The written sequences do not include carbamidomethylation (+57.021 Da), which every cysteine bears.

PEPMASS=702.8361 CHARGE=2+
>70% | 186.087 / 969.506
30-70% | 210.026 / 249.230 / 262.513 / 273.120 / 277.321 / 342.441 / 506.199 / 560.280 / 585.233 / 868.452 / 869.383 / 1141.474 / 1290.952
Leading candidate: ANSYTTEYAASVK
Estimated confidence: 90%
Mods: none
Formula: C61H93N15O23
Calculated mass: 1403.6569 Da
Share of listed intensity explained: 44%
Precursor neutral mass: 1403.658 Da
Fragment annotation: b2 (186.09), b3 (273.12), y8 (868.45), y9 (969.51), b11-H2O (1141.47)

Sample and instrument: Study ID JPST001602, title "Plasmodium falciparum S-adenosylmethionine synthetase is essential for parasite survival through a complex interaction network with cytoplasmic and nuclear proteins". Protein digestion was performed with trypsin. Fragmentation was done with HCD.